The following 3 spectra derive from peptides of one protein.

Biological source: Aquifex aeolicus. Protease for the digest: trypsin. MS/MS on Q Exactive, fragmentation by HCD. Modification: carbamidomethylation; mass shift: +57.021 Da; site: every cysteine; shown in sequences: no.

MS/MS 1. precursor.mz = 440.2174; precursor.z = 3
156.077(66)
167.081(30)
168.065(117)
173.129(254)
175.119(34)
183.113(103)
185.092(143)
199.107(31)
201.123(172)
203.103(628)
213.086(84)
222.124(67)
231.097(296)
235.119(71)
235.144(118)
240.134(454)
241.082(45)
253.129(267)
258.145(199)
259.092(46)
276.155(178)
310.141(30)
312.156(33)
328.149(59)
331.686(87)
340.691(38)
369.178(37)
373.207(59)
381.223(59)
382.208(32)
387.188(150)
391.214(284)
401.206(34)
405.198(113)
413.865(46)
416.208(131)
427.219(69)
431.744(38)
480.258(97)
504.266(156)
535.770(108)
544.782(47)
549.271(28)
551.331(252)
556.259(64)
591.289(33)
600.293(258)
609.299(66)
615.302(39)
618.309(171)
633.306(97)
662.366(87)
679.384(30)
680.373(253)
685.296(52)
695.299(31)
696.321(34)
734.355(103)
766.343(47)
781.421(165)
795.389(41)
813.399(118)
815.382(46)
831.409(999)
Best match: TEEKPTEVEEK, confident, 99%
Identified fragments:
156.077(66) n/a
167.081(30) n/a
168.065(117) n/a
173.129(254) n/a
175.119(34) n/a
183.113(103) n/a
185.092(143) n/a
199.107(31) int PT
201.123(172) n/a
203.103(628) y3²⁺
213.086(84) b2-H2O
222.124(67) n/a
231.097(296) b2
235.119(71) n/a
235.144(118) n/a
240.134(454) n/a
241.082(45) int EE-H2O
253.129(267) n/a
258.145(199) y2-H2O
259.092(46) int EE
276.155(178) y2
310.141(30) int PTE-H2O
312.156(33) n/a
328.149(59) int PTE
331.686(87) n/a
340.691(38) n/a
369.178(37) n/a
373.207(59) n/a
381.223(59) n/a
382.208(32) n/a
387.188(150) y3-H2O
391.214(284) n/a
401.206(34) n/a
405.198(113) y3
413.865(46) n/a
416.208(131) y7²⁺
427.219(69) int PTEV
431.744(38) n/a
480.258(97) y8²⁺
504.266(156) y4
535.770(108) y9-H2O²⁺
544.782(47) y9²⁺
549.271(28) n/a
551.331(252) n/a
556.259(64) int PTEVE
591.289(33) n/a
600.293(258) y10-H2O²⁺
609.299(66) y10²⁺
615.302(39) y5-H2O
618.309(171) n/a
633.306(97) y5
662.366(87) n/a
679.384(30) n/a
680.373(253) n/a
685.296(52) n/a
695.299(31) n/a
696.321(34) n/a
734.355(103) y6
766.343(47) n/a
781.421(165) n/a
795.389(41) n/a
813.399(118) y7-H2O
815.382(46) b7
831.409(999) y7

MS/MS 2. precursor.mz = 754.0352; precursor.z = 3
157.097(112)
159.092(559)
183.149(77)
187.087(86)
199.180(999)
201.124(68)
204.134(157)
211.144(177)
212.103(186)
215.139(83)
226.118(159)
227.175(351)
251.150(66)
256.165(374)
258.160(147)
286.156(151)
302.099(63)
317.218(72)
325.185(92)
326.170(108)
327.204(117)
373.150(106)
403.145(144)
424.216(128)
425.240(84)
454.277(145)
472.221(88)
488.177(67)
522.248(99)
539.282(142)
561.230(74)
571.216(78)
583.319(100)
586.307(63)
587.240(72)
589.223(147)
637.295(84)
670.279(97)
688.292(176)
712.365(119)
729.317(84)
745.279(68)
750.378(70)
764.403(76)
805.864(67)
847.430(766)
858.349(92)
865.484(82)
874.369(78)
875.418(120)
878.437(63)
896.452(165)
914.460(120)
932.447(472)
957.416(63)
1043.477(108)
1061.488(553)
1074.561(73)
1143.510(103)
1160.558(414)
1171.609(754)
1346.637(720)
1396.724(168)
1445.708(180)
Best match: LLTDGEWVWVEGYEEHIGK, confident, 99%
Identified fragments:
157.097(112) n/a
159.092(559) imm(W)
183.149(77) n/a
187.087(86) n/a
199.180(999) a2
201.124(68) n/a
204.134(157) y2
211.144(177) n/a
212.103(186) n/a
215.139(83) int LT
226.118(159) n/a
227.175(351) b2
251.150(66) int HI
256.165(374) n/a
258.160(147) int WV-CO
286.156(151) int WV
302.099(63) int DGE
317.218(72) y3
325.185(92) n/a
326.170(108) n/a
327.204(117) n/a
373.150(106) int GEW
403.145(144) int TDGE
424.216(128) n/a
425.240(84) b4-H2O
454.277(145) y4
472.221(88) int GEWV
488.177(67) int DGEW
522.248(99) y9-H2O²⁺
539.282(142) n/a
561.230(74) n/a
571.216(78) n/a
583.319(100) y5
586.307(63) n/a
587.240(72) n/a
589.223(147) n/a
637.295(84) n/a
670.279(97) n/a
688.292(176) n/a
712.365(119) y6
729.317(84) n/a
745.279(68) n/a
750.378(70) n/a
764.403(76) n/a
805.864(67) n/a
847.430(766) n/a
858.349(92) n/a
865.484(82) n/a
874.369(78) n/a
875.418(120) y7
878.437(63) n/a
896.452(165) b8-H2O
914.460(120) b8
932.447(472) y8
957.416(63) n/a
1043.477(108) y9-H2O
1061.488(553) y9
1074.561(73) n/a
1143.510(103) n/a
1160.558(414) y10
1171.609(754) n/a
1346.637(720) y11
1396.724(168) n/a
1445.708(180) y12
Likely co-fragmented peptide: GVVAPLDVNPQPNIPLEEFGR, 3+, precursor 754.40. Ions: b2 157.10, b3 256.17, b4 327.20, y5 637.30, y6 750.38, y7 847.43, y9 1074.56, y10 1171.61, y12 1396.72

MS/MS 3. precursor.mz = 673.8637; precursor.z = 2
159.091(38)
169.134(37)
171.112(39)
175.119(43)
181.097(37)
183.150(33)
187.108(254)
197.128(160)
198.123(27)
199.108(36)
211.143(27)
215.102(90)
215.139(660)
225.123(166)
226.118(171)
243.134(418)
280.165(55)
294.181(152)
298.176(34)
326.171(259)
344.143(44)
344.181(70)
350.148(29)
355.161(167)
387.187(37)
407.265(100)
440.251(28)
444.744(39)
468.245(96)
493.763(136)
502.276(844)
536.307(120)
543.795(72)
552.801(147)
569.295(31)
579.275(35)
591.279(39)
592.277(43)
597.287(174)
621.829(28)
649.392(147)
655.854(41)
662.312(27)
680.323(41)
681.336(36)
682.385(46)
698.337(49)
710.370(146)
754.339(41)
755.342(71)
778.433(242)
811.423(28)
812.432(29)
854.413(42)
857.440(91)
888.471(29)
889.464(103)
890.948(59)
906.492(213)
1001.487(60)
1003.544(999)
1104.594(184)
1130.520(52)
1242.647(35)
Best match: ELTPQELELFK, confident, 99%
Identified fragments:
159.091(38) n/a
169.134(37) n/a
171.112(39) int TP-CO
175.119(43) n/a
181.097(37) int TP-H2O
183.150(33) n/a
187.108(254) n/a
197.128(160) n/a
198.123(27) int PQ-CO
199.108(36) int TP
211.143(27) n/a
215.102(90) n/a
215.139(660) a2
225.123(166) b2-H2O
226.118(171) int PQ
243.134(418) b2
280.165(55) n/a
294.181(152) y2
298.176(34) n/a
326.171(259) b3-H2O
344.143(44) n/a
344.181(70) b3
350.148(29) n/a
355.161(167) int PQE
387.187(37) n/a
407.265(100) y3
440.251(28) int LTPQ
444.744(39) y7-H2O²⁺
468.245(96) int PQEL
493.763(136) y8-NH3²⁺
502.276(844) y8²⁺
536.307(120) y4
543.795(72) y9-H2O²⁺
552.801(147) y9²⁺
569.295(31) b5
579.275(35) n/a
591.279(39) n/a
592.277(43) n/a
597.287(174) int PQELE
621.829(28) n/a
649.392(147) y5
655.854(41) n/a
662.312(27) n/a
680.323(41) b6-H2O
681.336(36) n/a
682.385(46) n/a
698.337(49) b6
710.370(146) int PQELEL
754.339(41) n/a
755.342(71) n/a
778.433(242) y6
811.423(28) b7
812.432(29) b7+i
854.413(42) n/a
857.440(91) n/a
888.471(29) n/a
889.464(103) y7-NH3
890.948(59) n/a
906.492(213) y7
1001.487(60) n/a
1003.544(999) y8
1104.594(184) y9
1130.520(52) n/a
1242.647(35) n/a

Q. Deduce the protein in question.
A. Uncharacterized protein aq_1974 (aq_1974, O67784).

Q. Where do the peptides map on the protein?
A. TEEKPTEVEEK (16-26), ELTPQELELFK (40-50), LLTDGEWVWVEGYEEHIGK (72-90).

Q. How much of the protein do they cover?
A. They cover 41 of 114 residues (36%).